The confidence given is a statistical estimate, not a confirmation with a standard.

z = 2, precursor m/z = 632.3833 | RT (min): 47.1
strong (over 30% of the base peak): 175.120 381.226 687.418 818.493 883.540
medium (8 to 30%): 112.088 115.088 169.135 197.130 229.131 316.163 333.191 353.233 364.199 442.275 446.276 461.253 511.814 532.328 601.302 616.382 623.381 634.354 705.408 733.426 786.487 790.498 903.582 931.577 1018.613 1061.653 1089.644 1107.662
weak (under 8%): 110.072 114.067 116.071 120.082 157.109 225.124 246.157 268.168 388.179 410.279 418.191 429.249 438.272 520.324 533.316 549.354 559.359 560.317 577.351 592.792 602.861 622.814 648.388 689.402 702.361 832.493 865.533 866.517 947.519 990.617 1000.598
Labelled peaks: 175.12 y(1) +R | 246.16 y(2) +A | 333.19 y(3) +S | 446.28 y(4) +L | 559.36 y(5) +L | 616.38 y(6) +G | 687.42 y(7) +A | 786.49 y(8) +V | 883.54 y(9) +P | 442.28 y(9)²⁺ | 520.32 y(10)²⁺ +R | 225.12 b(2) +[Gln->pyro-Glu]-QL | 381.23 b(3) +R | 577.35 b(5) +PV | 648.39 b(6) +A | 705.41 b(7) +G | 818.49 b(8) +L | 931.58 b(9) +L | 1018.61 b(10) +S | 1089.64 b(11) +A | 157.11 y(1)-H2O | 229.13 y(2)-NH3 | 316.16 y(3)-NH3 | 429.25 y(4)-NH3 | 865.53 y(9)-H2O | 866.52 y(9)-NH3 | 511.81 y(10)-NH3²⁺ | 364.20 b(3)-NH3 | 461.25 b(4)-NH3 | 560.32 b(5)-NH3 | 1000.60 b(10)-H2O | 197.13 a(2) | 353.23 a(3) | 549.35 a(5) | 790.50 a(8) | 903.58 a(9) | 990.62 a(10) | 1061.65 a(11) | 623.38 precursor-H2O²⁺ | 268.17 int. PVA | 438.27 int. PVAGL | 112.09 imm. R-NH3
Leading candidate: [Gln->pyro-Glu]-QLRPVAGLLSAR
Estimated probability: 99%
Formula: C56H98N18O15
Calculated mass: 1262.7459 Da
Error: +4.9 ppm
Intensity explained: 81%
Cleavages seen: 10 of 11
Taxon: Homo sapiens
Measured neutral mass: 1262.752 Da

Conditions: The sample is from Homo sapiens. These are HCD spectra.